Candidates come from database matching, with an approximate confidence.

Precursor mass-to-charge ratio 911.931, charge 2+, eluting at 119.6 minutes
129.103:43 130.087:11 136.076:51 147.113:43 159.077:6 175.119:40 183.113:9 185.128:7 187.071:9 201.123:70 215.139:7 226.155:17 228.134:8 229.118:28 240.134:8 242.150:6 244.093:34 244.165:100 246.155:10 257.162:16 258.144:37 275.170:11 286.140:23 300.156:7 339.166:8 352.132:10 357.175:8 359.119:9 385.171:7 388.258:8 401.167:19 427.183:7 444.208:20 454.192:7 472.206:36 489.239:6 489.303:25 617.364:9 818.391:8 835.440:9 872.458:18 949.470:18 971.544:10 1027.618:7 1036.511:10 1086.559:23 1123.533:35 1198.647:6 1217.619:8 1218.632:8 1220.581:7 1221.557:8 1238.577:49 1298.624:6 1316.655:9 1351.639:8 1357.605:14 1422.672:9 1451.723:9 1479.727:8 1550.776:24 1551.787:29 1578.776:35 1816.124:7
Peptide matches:
#1 N(deam)LGDALDSSNSMQTIQK (very high)
Modifications: deamidation on N1; Matched intensity: 55%; Backbone bonds with an ion: 14 of 16; Neutral mass: 1821.847 Da
Fragment assignments: y1 at 147.113, y2 at 275.170, y3 at 388.258, y4 at 489.303, y5 at 617.364, y7 at 835.440, y8 at 949.470, y9 at 1036.511, y10 at 1123.533, y11 at 1238.577, y12 at 1351.639, y13 at 1422.672, b2 at 229.118, b3 at 286.140, b4 at 401.167, b5 at 472.206, y1-H2O at 129.103, y1-NH3 at 130.087, y2-H2O at 257.162, y11-H2O at 1220.581, y11-NH3 at 1221.557, b5-H2O at 454.192, a2 at 201.123, a3 at 258.144, a5 at 444.208, int DA-CO at 159.077, int AL at 185.128, int DA at 187.071, int TI at 215.139, int IQ at 242.150, int GDA at 244.093, int DAL at 300.156, int LGDA at 357.175

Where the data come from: The sample material stems from Homo sapiens. Sample conditions: material: colon mucosa biopsy (sigmoid); clinical group: healthy control; method: nanoLC C18, Q Exactive Plus, positive DDA, label-free. For these spectra the fragmentation method was HCD.